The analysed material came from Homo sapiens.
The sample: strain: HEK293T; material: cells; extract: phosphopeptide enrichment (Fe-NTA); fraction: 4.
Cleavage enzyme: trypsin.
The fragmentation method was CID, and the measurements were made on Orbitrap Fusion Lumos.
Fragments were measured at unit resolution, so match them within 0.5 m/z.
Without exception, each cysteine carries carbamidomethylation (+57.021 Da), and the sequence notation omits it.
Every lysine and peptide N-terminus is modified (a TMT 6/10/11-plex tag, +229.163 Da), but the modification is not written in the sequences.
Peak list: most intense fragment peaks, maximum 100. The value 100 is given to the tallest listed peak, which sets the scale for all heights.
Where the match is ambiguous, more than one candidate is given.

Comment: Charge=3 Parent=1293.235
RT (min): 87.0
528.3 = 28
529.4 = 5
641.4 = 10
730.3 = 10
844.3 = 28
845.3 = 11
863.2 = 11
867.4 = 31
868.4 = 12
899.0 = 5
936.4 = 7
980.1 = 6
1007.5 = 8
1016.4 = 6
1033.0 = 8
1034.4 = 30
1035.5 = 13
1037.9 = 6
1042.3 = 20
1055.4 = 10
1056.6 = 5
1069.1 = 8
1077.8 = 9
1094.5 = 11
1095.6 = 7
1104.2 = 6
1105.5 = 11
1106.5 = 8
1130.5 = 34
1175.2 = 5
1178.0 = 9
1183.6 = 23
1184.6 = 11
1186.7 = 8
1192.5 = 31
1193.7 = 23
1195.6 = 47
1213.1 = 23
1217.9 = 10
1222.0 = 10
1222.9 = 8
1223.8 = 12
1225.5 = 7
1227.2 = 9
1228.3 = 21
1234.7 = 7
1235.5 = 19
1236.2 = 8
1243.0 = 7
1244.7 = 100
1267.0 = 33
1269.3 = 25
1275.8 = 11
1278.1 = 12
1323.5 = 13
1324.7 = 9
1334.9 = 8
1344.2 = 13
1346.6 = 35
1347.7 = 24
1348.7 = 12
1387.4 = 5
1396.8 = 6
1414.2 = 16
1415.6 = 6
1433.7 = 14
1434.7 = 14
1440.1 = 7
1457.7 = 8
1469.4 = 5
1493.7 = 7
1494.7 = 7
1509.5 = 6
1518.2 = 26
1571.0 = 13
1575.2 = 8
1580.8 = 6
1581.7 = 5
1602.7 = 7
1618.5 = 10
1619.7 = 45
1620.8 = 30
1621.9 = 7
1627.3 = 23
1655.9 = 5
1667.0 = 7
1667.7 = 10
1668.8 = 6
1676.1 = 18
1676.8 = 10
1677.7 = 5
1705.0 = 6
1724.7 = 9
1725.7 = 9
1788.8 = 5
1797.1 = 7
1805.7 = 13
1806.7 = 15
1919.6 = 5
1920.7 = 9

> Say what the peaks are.
528.3 is y5, 641.4 is y6, 867.4 is y8, 1034.4 is y9, 1105.5 is y10, 1192.5 is y11, 1323.5 is y12, 1493.7 is y14, 1580.8 is y15, 1667.7 is y16, 1724.7 is y17, 863.2 is y17++, 980.1 is y19++, 1267.0 is y24++, 1575.2 is y29++, 730.3 is b5, 844.3 is b6, 1055.4 is b8, 1183.6 is b9, 1346.6 is b10, 1433.7 is b11, 1619.7 is b12, 1676.8 is b13, 1805.7 is b14, 1222.0 is b21++, 1278.1 is b22++, 936.4 is y9-H3PO4, 1016.4 is y9-H2O, 1007.5 is y10-H3PO4, 1094.5 is y11-H3PO4, 1225.5 is y12-H3PO4, 1415.6 is b11-H2O, 1602.7 is b12-NH3, 529.4 is y5 M+1, 845.3 is b6 M+1, 868.4 is y8 M+1, 1035.5 is y9 M+1, 1056.6 is b8 M+1, 1095.6 is y11-H3PO4 M+1, 1106.5 is y10 M+1, 1184.6 is b9 M+1, 1193.7 is y11 M+1, 1324.7 is y12 M+1, 1347.7 is b10 M+1, 1434.7 is b11 M+1, 1494.7 is y14 M+1, 1581.7 is y15 M+1, 1620.8 is b12 M+1, 1668.8 is y16 M+1, 1677.7 is b13 M+1, 1725.7 is y17 M+1, 1806.7 is b14 M+1

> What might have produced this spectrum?
GAEQDNPNQYSWGENYAGSSGLMSAS(ph)PELGPAQR
ID confidence: confident

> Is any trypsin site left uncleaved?
No site was missed.

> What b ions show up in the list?
b5, b6, b8, b9, b10, b11, b12, b13, b14, b21 and b22.